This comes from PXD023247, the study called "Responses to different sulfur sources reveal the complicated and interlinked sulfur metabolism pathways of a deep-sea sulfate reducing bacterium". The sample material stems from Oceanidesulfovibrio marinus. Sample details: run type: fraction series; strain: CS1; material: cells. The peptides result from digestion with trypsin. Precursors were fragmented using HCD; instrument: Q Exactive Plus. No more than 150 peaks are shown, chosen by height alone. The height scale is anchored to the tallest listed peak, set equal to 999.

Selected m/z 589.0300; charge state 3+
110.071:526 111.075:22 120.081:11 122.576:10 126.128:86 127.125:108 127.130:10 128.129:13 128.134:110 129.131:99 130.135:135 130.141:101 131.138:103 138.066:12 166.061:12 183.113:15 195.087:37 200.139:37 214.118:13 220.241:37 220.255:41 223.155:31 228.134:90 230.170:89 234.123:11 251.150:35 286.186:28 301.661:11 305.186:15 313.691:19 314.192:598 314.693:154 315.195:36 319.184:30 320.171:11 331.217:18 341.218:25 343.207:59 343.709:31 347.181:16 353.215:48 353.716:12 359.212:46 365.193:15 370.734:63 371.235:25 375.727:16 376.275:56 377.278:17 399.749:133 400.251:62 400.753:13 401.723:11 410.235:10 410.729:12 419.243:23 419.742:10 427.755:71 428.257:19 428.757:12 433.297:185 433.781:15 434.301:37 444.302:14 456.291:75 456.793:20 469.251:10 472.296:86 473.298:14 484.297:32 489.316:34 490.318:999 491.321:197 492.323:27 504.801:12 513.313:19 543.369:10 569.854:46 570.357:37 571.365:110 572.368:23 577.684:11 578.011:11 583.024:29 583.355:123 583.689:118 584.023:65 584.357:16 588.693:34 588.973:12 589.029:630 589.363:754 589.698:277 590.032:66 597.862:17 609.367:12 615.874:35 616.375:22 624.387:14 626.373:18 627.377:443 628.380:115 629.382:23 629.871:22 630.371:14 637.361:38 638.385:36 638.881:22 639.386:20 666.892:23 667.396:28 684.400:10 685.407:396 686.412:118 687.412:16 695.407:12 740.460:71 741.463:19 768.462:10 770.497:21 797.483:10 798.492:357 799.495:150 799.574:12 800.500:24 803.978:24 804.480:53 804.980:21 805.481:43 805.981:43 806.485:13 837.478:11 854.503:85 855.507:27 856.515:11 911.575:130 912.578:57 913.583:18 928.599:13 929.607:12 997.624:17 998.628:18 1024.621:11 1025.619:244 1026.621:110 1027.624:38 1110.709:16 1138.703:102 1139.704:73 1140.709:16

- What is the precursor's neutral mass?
  In daltons, 1764.068, from (m/z − 1.00728) × 3.

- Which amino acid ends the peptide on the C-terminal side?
  Lysine (K)

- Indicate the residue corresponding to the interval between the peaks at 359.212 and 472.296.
  A residue mass of 113.084, that of leucine or isoleucine (L/I), matches the observed gap of 113.084.

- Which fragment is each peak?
  490.318: y3, 589.363: parent³⁺ iso1, 589.029: parent³⁺, 314.192: y4²⁺, 110.071: H immonium, 627.377: y4, 685.407: b4, 798.492: b5, 589.698: parent³⁺ iso2, 1025.619: b7, 491.321: y3 iso1, 433.297: y2, 314.693: y4²⁺ iso1, 799.495: b5 iso1, 130.135: reporter, 911.575: b6, 583.355: parent-NH3³⁺, 686.412: b4 iso1, 583.689: parent-NH3³⁺ iso1, 628.380: y4 iso1, 128.134: reporter, 1026.621: b7 iso1, 571.365: b3, 127.125: reporter, 131.138: reporter, 1138.703: b8, 130.141: reporter, 129.131: reporter, 228.134: int. NL, 230.170: tag ion, 126.128: reporter, 472.296: b2, 854.503: y6, 1139.704: b8 iso1, 740.460: y5, 427.755: y6²⁺, 590.032: parent³⁺ iso3, 584.023: parent-NH3³⁺ iso2, 370.734: y5²⁺, 912.578: b6 iso1, 376.275: y1, 359.212: b1, 1027.624: b7 iso2, 434.301: y2 iso1, 195.087: int. HG, 200.139: int. NL-CO, 638.385: b9²⁺, 315.195: y4²⁺ iso2, 251.150: int. LH, 484.297: y7²⁺, 223.155: int. LH-CO, 583.024: parent-H2O³⁺, 667.396: b4-H2O, 855.507: y6 iso1, 492.323: y3 iso2, 341.218: int. NLL, 371.235: y5²⁺ iso1, 800.500: b5 iso2, 666.892: b10²⁺, 572.368: b3 iso1, 419.243: y6-NH3²⁺, 629.382: y4 iso2, 629.871: b9-NH3²⁺, 111.075: H immonium iso1, 638.881: b9²⁺ iso1, 770.497: a5, 639.386: b9²⁺ iso2, 741.463: y5 iso1, 428.257: y6²⁺ iso1, 331.217: a1, 998.628: a7 iso1, 913.583: b6 iso2, 377.278: y1 iso1, 597.862: y9²⁺, 997.624: a7, 687.412: b4 iso2, 1110.709: a8, 1140.709: b8 iso2, 584.357: parent-NH3³⁺ iso3, 365.193: int. NLH, 473.298: b2 iso1, 630.371: b9-NH3²⁺ iso1, 444.302: a2, 214.118: int. VN, 128.129: reporter, 695.407: b11²⁺, 609.367: y4-H2O, 428.757: y6²⁺ iso2, 837.478: y6-NH3, 856.515: y6 iso2, 419.742: y6-NH3²⁺ iso1, 127.130: reporter, 543.369: a3

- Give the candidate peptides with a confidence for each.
  #1 [TMT6plex]-EIVNLLNLHGGK[TMT6plex] [very strong]

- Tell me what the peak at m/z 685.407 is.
  m/z 685.407 is b4: the first 4 residues (EIVN), charge 1+.

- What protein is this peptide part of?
  Acetylglutamate kinase (argB, A0A6P1ZMI7), residues 110 to 121.

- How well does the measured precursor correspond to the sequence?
  Calculated m/z: 589.0294; error: +1.0 ppm.